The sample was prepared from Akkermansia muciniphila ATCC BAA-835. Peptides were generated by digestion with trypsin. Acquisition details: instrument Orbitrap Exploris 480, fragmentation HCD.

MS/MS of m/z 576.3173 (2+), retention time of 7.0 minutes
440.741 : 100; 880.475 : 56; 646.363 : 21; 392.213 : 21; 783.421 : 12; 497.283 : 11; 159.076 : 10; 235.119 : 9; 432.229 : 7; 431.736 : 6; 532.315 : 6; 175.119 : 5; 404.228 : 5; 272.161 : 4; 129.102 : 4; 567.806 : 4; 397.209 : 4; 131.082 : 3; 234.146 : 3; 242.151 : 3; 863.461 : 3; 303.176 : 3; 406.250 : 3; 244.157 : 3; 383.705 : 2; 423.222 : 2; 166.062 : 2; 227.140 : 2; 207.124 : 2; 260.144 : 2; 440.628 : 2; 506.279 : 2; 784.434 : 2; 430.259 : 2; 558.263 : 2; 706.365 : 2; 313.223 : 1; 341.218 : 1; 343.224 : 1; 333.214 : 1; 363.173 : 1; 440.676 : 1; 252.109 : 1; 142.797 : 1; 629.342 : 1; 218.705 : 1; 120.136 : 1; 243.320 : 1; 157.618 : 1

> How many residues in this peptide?
Residues: 10.

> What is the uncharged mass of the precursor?
M = (m/z − 1.00728) × 2 = 1150.620 Da.

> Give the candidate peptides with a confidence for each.
- SALPHNKTQR, high, 99%

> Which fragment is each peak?
- y1, 175.119
- y2, 303.176
- y3, 404.228
- y4, 532.315
- y5, 646.363
- y6, 783.421
- y6^2, 392.213
- y7, 880.475
- y7^2, 440.741
- y8^2, 497.283
- b2, 159.076
- b3, 272.161
- b5, 506.279
- y5-NH3, 629.342
- y6-NH3^2, 383.705
- y7-NH3, 863.461
- y7-H2O^2, 431.736
- y7-NH3^2, 432.229
- a2, 131.082
- parent-NH3^2, 567.806
- int. PH-CO, 207.124
- int. PH, 235.119
- int. HN, 252.109
- int. PHNKTQ, 706.365

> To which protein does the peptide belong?
Lipoprotein (CXU09_03270, A0AAP8TAI8), residues 52 to 61 (other genes whose proteins hold it: 1).

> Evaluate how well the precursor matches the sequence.
Computed m/z 576.3176, giving -0.6 ppm error.

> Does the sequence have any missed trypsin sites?
1, after K7.